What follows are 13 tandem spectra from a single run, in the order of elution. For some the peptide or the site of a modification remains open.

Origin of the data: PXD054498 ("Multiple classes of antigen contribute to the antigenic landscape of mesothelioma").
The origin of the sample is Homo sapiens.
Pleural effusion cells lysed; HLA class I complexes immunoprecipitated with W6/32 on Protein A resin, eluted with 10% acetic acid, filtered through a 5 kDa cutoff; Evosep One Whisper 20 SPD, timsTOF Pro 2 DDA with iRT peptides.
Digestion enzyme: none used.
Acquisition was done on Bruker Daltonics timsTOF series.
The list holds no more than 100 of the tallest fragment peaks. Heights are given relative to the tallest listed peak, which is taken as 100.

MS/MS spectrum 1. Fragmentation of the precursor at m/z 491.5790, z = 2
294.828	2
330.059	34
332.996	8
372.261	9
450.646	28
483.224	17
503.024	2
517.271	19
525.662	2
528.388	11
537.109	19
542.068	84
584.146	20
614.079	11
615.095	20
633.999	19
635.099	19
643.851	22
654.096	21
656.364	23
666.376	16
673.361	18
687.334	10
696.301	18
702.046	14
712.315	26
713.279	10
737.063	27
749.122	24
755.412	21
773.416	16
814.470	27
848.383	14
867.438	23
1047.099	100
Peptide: unassigned
Observed mass: 981.143 Da

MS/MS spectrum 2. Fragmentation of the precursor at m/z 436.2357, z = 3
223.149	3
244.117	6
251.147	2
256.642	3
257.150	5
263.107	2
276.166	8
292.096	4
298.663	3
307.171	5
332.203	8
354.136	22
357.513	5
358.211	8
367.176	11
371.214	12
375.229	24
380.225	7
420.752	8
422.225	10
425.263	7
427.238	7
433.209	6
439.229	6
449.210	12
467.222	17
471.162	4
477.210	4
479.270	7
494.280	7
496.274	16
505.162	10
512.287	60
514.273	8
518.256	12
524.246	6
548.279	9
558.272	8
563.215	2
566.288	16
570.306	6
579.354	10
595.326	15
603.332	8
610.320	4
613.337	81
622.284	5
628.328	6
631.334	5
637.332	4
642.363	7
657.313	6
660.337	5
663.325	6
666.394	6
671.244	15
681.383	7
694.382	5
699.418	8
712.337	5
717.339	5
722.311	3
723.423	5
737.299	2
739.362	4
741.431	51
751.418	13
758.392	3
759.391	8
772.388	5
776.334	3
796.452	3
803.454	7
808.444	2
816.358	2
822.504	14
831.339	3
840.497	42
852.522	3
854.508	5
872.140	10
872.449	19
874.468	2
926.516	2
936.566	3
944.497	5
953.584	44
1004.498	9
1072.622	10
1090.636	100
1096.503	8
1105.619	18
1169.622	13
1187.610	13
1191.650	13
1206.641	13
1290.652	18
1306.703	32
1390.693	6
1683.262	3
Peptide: TDHLVKTHTRV, strong
Observed mass: 1305.685 Da
Fragment ions: 1090.636 = y9; 613.337 = y5; 512.287 = y4; 741.431 = y6; 953.584 = y8; 840.497 = y7; 1306.703 = precursor; 375.229 = y3; 354.136 = b3; 467.222 = b4; 566.288 = b5; 595.326 = b10(2+); 822.504 = y7-H2O; 449.210 = b4-H2O; 371.214 = y6(2+); 1072.622 = y9-H2O; 548.279 = b5-H2O; 603.332 = y10(2+); 420.752 = y7(2+); 358.211 = y3-NH3; 494.280 = y4-H2O; 666.394 = a6; 439.229 = a4; 307.171 = y5(2+); 694.382 = b6; 723.423 = y6-H2O; 223.149 = internal HL-CO; 298.663 = y5-NH3(2+); 936.566 = y8-NH3; 256.642 = y4(2+); 251.147 = internal HL

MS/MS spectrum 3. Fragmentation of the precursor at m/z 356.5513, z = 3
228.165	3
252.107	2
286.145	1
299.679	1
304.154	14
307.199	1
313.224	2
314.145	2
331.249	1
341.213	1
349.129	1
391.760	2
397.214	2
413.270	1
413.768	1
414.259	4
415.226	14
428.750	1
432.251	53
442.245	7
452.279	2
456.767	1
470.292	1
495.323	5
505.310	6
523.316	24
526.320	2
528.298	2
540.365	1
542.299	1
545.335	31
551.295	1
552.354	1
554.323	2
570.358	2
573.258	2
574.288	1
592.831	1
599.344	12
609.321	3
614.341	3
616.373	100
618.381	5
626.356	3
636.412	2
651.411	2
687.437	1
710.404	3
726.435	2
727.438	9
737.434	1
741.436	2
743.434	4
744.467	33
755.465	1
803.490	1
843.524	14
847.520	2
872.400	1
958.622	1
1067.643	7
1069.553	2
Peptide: not identified
Observed mass: 1066.632 Da

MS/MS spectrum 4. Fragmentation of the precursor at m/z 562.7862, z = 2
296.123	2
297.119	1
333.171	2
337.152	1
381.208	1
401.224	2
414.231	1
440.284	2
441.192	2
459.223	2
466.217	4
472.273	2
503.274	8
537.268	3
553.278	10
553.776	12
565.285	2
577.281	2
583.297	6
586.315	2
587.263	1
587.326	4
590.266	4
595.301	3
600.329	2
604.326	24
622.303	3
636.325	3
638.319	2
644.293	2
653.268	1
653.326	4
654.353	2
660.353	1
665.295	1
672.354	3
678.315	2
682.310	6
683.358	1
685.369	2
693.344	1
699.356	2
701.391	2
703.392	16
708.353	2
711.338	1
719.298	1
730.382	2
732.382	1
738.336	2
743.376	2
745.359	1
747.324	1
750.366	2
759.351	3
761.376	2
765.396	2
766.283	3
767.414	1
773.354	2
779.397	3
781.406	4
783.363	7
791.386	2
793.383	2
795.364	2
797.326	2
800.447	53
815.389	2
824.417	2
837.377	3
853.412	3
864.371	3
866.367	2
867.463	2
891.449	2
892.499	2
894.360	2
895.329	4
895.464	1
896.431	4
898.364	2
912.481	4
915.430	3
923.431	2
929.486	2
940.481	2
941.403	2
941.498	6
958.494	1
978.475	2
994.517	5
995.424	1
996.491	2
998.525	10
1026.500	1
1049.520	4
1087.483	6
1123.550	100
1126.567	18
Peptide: QTQTYGASRL, moderate
Observed mass: 1123.558 Da
Fragment ions: 553.776 = precursor-H2O(2+); 503.274 = y5; 622.303 = b5; 837.377 = b8; 996.491 = y9; 441.192 = b4-H2O; 750.366 = b7; 978.475 = y9-H2O; 459.223 = b4; 767.414 = y7; 895.464 = y8

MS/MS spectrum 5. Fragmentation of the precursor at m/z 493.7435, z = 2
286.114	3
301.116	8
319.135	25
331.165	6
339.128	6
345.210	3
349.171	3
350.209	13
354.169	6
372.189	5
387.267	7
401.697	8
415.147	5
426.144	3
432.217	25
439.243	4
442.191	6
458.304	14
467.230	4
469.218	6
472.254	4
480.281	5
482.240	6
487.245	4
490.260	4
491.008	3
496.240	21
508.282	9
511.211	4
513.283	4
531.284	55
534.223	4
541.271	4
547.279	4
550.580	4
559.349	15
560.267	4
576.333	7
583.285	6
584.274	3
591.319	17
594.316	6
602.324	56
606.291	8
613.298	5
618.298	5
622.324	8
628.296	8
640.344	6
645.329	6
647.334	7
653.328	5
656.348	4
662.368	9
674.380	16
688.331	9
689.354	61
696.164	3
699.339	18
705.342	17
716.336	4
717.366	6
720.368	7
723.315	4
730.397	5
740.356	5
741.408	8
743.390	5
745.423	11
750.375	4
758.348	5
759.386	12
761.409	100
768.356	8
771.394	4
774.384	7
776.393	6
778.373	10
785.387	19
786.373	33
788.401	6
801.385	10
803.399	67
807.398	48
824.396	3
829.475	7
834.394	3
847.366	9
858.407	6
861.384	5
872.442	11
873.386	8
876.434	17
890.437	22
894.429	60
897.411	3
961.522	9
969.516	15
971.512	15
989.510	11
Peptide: none found
Observed mass: 985.472 Da

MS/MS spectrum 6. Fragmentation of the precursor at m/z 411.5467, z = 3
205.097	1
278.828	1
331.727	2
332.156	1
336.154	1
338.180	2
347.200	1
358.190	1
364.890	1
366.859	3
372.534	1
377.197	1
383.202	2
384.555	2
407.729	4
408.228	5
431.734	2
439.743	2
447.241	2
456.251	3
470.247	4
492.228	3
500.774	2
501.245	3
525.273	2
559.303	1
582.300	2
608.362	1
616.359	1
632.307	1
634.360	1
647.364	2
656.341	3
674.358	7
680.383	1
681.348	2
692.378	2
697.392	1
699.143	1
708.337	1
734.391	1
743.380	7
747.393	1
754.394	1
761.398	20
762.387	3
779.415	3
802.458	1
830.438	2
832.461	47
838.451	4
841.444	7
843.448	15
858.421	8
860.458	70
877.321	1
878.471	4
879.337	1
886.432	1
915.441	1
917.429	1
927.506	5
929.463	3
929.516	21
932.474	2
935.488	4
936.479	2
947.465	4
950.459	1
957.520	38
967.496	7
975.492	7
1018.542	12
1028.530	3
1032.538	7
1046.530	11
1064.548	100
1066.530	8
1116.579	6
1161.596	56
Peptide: ALFEGRSPAVW, weak
Observed mass: 1231.618 Da
Fragment ions: 1161.596 = y10; 761.398 = b7; 858.421 = b8; 674.358 = b6; 743.380 = b7-H2O; 841.444 = b8-NH3; 1028.530 = b10; 656.341 = b6-H2O; 456.251 = b9-H2O(2+); 929.463 = b9; 830.438 = a8; 205.097 = y1; 559.303 = y5; 358.190 = y6(2+); 754.394 = y7-H2O; 697.392 = y6-H2O

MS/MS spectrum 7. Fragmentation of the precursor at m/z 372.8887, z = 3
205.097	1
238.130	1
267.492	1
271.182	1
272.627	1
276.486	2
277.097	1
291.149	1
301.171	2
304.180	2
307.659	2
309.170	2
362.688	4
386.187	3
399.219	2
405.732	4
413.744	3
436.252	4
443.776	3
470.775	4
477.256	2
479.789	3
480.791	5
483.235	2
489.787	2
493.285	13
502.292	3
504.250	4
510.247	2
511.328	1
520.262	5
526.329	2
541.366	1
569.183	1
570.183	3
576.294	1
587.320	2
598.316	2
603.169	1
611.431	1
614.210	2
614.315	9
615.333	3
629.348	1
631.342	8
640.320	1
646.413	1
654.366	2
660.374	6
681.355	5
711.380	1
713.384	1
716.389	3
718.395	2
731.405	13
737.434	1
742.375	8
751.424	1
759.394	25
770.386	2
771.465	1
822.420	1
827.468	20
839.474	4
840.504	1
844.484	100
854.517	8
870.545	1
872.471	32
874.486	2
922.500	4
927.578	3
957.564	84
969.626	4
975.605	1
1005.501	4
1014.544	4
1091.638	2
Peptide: unknown
Observed mass: 1115.644 Da

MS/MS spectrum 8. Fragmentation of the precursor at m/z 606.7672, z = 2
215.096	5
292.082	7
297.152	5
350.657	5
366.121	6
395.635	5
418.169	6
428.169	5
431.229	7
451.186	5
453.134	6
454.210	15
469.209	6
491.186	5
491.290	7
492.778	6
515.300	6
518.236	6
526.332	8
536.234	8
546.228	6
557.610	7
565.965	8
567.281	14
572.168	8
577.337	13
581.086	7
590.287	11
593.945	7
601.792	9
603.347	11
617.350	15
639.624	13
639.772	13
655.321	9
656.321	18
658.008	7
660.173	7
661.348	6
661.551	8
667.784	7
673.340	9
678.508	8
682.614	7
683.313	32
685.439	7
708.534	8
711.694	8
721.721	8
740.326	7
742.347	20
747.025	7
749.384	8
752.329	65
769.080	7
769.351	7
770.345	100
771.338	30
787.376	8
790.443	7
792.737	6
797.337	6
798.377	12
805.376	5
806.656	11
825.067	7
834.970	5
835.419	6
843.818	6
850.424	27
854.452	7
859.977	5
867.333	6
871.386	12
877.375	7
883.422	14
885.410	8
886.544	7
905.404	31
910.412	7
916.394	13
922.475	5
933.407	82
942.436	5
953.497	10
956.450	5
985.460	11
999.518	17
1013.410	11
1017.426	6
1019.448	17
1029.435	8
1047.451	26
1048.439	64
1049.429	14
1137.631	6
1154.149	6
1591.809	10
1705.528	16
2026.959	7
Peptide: YRDTFSYNF, strong
Observed mass: 1211.520 Da
Fragment ions: 770.345 = b6; 933.407 = b7; 752.329 = b6-H2O; 683.313 = b5; 905.404 = a7; 771.338 = b6 M+1; 1047.451 = b8; 742.347 = a6; 1019.448 = a8; 655.321 = a5; 1029.435 = b8-H2O; 518.236 = b4-H2O; 418.169 = b3-NH3; 451.186 = internal DTFS

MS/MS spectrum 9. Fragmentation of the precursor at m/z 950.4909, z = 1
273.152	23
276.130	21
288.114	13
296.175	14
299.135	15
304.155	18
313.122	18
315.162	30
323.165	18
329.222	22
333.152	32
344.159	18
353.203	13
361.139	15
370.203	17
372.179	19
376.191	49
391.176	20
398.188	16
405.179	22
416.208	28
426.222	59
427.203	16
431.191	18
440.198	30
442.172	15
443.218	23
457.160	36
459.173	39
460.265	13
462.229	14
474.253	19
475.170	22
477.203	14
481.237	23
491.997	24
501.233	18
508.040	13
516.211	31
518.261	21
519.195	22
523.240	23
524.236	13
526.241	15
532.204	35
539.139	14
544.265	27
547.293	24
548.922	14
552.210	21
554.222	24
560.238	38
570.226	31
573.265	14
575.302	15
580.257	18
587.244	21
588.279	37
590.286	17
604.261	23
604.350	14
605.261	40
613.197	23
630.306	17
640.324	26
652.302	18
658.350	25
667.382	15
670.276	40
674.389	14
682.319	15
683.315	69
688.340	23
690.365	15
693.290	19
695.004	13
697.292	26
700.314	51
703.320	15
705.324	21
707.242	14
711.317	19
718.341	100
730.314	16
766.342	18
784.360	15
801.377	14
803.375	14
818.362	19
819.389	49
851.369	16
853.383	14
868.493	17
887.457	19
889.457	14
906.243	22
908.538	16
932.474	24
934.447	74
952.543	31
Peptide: FQGASNLTL, strong
Observed mass: 949.484 Da
Fragment ions: 718.341 = b7; 700.314 = b7-H2O; 819.389 = b8; 605.261 = b6; 333.152 = b3; 932.474 = precursor-H2O; 547.293 = y5; 276.130 = b2; 587.244 = b6-H2O; 801.377 = b8-H2O; 460.265 = y4

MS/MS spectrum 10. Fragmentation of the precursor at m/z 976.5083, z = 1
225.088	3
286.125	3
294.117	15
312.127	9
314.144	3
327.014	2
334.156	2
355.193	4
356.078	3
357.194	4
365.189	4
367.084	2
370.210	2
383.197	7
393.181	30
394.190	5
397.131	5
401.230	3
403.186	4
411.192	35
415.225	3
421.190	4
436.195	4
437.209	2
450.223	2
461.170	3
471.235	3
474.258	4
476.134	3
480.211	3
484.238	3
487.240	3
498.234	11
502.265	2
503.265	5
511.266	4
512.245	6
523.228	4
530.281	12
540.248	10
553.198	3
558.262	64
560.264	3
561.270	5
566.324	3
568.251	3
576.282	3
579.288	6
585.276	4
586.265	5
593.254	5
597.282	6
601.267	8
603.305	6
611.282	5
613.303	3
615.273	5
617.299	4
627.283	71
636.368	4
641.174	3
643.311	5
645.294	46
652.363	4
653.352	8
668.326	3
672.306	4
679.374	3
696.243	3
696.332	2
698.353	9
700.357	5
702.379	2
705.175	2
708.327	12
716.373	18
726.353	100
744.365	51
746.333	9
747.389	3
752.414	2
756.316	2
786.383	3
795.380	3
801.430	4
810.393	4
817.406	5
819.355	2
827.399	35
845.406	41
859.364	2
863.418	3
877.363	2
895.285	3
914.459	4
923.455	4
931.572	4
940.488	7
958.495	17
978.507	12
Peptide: SHSVFSVTI, strong
Observed mass: 975.501 Da
Fragment ions: 726.353 = b7-H2O; 627.283 = b6-H2O; 558.262 = b5; 744.365 = b7; 645.294 = b6; 845.406 = b8; 827.399 = b8-H2O; 411.192 = b4; 393.181 = b4-H2O; 716.373 = a7; 958.495 = precursor-H2O; 540.248 = b5-H2O; 312.127 = b3; 383.197 = a4; 817.406 = a8; 394.190 = b4-H2O M+1; 617.299 = a6; 471.235 = internal HSVF; 401.230 = y4-H2O; 752.414 = y7

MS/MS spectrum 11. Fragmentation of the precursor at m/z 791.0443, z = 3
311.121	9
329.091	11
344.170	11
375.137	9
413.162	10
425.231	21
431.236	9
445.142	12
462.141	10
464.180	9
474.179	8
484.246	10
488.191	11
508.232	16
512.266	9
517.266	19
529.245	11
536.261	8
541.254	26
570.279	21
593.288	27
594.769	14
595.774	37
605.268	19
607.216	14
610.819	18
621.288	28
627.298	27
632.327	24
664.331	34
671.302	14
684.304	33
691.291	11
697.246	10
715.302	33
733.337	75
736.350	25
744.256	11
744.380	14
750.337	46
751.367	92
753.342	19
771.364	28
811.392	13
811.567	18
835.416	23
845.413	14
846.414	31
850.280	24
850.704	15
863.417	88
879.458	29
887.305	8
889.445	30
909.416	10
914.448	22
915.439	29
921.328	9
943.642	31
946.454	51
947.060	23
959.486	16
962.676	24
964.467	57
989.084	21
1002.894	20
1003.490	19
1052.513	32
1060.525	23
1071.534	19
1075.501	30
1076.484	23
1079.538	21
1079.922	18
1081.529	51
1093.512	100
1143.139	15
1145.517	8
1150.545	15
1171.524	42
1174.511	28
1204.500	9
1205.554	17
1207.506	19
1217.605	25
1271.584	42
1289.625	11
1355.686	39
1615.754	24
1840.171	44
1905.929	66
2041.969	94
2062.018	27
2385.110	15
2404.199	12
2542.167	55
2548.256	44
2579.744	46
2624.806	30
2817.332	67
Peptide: no confident match
Observed mass: 2370.111 Da

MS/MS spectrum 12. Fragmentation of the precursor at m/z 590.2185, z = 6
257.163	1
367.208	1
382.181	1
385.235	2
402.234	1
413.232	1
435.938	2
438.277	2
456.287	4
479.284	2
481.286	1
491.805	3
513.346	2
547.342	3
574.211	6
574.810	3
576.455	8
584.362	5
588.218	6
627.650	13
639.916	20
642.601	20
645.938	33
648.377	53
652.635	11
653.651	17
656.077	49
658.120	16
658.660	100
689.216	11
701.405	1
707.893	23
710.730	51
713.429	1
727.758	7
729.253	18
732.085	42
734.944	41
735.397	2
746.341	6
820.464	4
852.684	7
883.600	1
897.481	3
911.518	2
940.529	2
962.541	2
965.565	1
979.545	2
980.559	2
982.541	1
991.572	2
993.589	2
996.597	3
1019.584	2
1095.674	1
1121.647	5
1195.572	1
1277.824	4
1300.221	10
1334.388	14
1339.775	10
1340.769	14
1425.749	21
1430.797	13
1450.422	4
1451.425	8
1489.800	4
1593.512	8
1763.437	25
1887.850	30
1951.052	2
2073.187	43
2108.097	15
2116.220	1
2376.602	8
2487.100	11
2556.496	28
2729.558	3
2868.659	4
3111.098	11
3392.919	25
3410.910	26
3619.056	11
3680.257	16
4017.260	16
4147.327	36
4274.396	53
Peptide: unidentified
Observed mass: 3535.267 Da

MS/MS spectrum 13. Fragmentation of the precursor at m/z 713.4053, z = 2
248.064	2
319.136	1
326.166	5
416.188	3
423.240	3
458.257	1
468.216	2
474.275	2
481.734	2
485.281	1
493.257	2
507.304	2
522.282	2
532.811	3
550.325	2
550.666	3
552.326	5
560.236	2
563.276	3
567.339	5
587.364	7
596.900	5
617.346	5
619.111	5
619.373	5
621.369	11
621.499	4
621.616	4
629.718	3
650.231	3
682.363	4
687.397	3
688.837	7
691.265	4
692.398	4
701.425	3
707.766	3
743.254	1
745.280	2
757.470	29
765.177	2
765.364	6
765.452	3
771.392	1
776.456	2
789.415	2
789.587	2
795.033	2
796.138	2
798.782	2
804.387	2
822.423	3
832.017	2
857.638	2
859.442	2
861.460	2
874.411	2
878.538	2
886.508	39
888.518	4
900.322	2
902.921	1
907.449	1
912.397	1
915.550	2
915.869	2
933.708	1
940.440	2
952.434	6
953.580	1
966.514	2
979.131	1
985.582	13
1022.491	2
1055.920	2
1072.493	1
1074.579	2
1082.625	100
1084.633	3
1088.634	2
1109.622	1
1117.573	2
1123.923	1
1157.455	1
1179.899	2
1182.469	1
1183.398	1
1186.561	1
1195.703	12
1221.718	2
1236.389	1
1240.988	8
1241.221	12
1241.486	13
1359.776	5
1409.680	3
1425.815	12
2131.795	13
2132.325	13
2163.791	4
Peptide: ETLPVEGLIRIW, very strong
Observed mass: 1424.796 Da
Fragment ions: 1082.625 = y9; 886.508 = y7; 757.470 = y6; 985.582 = y8; 1425.815 = precursor; 1195.703 = y10; 587.364 = y4; 326.166 = b3-H2O; 532.811 = y9-H2O(2+); 1221.718 = b11; 474.275 = y3; 522.282 = b5-H2O